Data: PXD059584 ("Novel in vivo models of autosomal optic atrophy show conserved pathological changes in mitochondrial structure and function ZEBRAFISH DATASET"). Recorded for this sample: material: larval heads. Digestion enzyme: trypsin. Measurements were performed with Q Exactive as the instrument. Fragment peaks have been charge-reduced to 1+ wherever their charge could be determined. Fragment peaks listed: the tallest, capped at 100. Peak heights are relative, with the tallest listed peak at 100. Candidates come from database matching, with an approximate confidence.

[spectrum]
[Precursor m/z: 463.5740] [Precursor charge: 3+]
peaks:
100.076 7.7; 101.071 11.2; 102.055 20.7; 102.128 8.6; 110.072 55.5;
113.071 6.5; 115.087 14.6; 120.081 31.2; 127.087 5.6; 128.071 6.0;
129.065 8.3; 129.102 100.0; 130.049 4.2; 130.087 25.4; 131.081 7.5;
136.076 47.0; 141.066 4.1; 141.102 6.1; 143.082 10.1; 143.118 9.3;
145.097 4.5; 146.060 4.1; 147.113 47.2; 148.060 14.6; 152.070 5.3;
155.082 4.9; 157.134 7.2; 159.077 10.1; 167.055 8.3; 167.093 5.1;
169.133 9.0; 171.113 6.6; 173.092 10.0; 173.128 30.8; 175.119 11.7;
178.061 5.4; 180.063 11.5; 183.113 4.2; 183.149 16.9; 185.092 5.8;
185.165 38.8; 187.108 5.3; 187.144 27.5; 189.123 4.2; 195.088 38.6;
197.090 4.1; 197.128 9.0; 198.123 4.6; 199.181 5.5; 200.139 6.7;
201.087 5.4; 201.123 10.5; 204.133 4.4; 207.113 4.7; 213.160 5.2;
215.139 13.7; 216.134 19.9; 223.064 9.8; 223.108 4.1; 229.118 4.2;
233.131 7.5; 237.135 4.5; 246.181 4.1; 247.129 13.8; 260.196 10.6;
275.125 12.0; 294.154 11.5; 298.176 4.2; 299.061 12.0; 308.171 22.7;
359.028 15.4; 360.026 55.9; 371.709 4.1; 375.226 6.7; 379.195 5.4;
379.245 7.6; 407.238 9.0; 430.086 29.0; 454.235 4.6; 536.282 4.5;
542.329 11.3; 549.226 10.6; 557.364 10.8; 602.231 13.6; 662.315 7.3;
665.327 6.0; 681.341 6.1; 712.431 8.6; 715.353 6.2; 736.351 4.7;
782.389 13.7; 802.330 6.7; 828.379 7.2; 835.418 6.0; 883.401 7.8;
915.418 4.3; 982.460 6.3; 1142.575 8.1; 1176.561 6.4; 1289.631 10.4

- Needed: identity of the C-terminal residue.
  E, that is, glutamate.

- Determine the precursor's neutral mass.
  From (m/z − 1.00728) × 3 we get 1387.700 Da.

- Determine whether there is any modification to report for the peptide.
  None.

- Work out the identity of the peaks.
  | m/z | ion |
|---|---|
| 102.055 | imm. E |
| 110.072 | imm. H |
| 130.049 | y1-H2O |
| 136.076 | imm. Y |
| 148.060 | y1 |
| 185.165 | a2 |
| 213.160 | b2 |
| 229.118 | y2-H2O |
| 247.129 | y2 |
| 375.226 | y3 |
| 379.245 | a4 |
| 407.238 | b4 |
| 736.351 | y6-H2O |
| 883.401 | y7 |
| 982.460 | y8 |
| 1142.575 | b10 |
| 1176.561 | y10 |
| 1289.631 | y11 |

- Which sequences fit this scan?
  VLGHVEEYSKVE (confidence 0.99)

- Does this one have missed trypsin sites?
  1, after K10.

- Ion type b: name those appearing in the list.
  b2, b4 and b10.

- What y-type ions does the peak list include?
  y1, y2, y3, y7, y8, y10 and y11.

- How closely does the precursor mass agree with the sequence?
  Taking 463.5734 as the calculated m/z, the error equals +1.3 ppm.